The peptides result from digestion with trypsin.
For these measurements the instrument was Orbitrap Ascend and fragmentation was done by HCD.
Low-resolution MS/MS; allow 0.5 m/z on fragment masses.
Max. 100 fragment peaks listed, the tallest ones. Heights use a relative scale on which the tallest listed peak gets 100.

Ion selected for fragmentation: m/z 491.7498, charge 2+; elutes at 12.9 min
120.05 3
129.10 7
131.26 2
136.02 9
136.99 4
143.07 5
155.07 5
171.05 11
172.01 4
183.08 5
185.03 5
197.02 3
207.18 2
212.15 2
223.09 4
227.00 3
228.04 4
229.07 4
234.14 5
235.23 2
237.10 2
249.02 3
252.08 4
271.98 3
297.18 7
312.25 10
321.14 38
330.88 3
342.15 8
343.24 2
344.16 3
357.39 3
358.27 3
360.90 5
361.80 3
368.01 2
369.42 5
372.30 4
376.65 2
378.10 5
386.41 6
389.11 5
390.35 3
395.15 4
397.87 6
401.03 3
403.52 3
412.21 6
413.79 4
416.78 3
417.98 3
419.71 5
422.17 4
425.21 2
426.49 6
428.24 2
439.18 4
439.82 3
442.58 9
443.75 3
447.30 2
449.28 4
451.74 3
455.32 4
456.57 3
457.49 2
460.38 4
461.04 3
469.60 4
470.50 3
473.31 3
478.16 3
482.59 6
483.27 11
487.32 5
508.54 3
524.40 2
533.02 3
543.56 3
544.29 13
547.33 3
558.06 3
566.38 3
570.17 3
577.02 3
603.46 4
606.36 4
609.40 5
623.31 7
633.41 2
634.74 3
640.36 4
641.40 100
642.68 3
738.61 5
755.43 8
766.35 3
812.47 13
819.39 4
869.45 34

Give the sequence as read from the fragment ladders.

Converting the precursor at m/z 491.7498 (2+) to neutral mass gives 981.485 Da.

y ladder, starting at 19.018 for water plus a proton, read from the C-terminus:
y(n) 487.32: +468.30 = an unassigned stretch
y(n) 544.29: +56.97 = G
y(n) 641.40: +97.11 = P
y(n) 755.43: +114.03 = N
y(n) 812.47: +57.04 = G
y(n) 869.45: +56.98 = G
Taking the last y ion from MH+ leaves 113.04 = L/I

Starting from a proton (1.007), the b series reads from the N-terminus:
b2 171.05: +170.04 = a gap that may be A + V, or G + L/I (this step gives no order)
b4 342.15: +171.10 = a gap that may be G + N (this step gives no order)
b5 439.18: +97.03 = P

Partial sequence: LGGNPG[gap 468.30]. L stands for leucine or isoleucine, which have the same mass.

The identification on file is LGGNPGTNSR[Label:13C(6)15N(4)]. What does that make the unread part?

468.30 = TNSR[Label:13C(6)15N(4)] (calculated 468.232)
Whole peptide: calculated 981.487 Da, measured 981.485.

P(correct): 99%
Fragment annotation: y_4 (487.32); y_5 (544.29); y_6 (641.40); y_6(2+) (321.14); y_7 (755.43); y_8 (812.47); y_9 (869.45); b_2 (171.05); b_4 (342.15); b_5 (439.18); y_6-H2O (623.31); y_6-H2O(2+) (312.25)